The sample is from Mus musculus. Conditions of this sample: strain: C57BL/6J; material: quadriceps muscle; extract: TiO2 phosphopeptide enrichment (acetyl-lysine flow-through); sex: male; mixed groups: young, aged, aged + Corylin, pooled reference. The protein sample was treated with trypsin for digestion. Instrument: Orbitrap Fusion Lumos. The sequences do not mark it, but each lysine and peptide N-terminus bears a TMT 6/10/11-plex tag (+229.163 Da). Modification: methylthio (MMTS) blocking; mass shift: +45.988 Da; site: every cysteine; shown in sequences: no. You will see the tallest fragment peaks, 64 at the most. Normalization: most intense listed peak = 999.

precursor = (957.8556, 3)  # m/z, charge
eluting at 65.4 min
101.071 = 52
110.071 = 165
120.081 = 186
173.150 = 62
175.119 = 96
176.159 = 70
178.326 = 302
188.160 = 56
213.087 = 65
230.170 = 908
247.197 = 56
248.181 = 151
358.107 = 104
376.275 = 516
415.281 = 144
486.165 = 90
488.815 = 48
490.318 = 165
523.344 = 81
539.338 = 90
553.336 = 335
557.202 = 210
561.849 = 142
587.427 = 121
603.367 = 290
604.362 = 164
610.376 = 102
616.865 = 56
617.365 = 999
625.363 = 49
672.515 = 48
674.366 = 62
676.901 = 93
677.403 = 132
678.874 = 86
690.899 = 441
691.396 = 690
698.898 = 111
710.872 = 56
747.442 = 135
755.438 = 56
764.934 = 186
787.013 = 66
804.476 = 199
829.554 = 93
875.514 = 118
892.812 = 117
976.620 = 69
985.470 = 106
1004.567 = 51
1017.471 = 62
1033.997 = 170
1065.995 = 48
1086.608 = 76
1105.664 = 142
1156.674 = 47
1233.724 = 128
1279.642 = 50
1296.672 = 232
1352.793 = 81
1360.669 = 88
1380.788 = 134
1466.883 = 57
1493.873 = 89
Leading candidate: KIEFEQFLPMM[Oxidation]QAISNNK - 0.50; KIEFEQFLPM[Oxidation]MQAISNNK - 0.40
Localization is not certain.
Source protein: Myosin light chain 1/3, skeletal muscle isoform (Myl1, P05977) | Protein positions: 101-118 | Taxon: Mus musculus
Annotated peaks, taking the likeliest candidate: 617.37 is b6^2; 230.17 is cleaved tag; 691.40 is y4; 376.28 is y1; 690.90 is b7^2; 553.34 is b5^2; 804.48 is y5; 120.08 is immonium F; 490.32 is y2; 604.36 is y3; 415.28 is b3^2; 1105.66 is b5; 747.44 is b8^2; 1380.79 is b7; 1233.72 is b6; 587.43 is b1; 875.51 is y6; 829.55 is b3; 1493.87 is b8; 1352.79 is a7; 1086.61 is y8-CH4SO; 976.62 is b4; 674.37 is y4-NH3; 101.07 is immonium Q; 488.82 is b4^2; 672.52 is a2